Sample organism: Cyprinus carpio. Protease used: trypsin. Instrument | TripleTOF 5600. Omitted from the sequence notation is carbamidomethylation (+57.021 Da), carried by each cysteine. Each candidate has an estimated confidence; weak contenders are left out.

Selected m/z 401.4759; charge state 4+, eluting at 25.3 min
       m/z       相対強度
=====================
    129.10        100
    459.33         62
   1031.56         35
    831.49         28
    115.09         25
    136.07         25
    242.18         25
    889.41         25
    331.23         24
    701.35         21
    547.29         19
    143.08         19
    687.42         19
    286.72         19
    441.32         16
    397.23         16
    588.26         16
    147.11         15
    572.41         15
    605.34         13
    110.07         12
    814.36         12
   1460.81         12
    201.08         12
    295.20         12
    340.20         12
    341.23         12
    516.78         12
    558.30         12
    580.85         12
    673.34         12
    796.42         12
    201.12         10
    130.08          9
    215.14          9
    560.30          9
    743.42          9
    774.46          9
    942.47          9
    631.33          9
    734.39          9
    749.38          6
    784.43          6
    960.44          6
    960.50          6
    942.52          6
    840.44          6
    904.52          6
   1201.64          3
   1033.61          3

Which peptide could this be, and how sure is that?
AAGMLKAEGSDIKLAK (secure)

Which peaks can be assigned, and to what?
129.10 = y1-H2O, 459.33 = y4, 1031.56 = y10, 831.49 = y8, 115.09 = a2, 331.23 = y3, 143.08 = b2, 286.72 = y5²⁺, 441.32 = y4-H2O, 147.11 = y1, 572.41 = y5, 1460.81 = y14, 201.12 = y2-NH3, 774.46 = y7, 942.52 = y9-H2O

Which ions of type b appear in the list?
b2.

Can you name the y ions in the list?
y1, y3, y4, y5, y7, y8, y10 and y14.

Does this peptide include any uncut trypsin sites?
2, located after K6 and K13.

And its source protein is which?
Protein disulfide-isomerase (A0A8C2ATF1), residues 64 to 79; it is shared, with other genes numbering 8.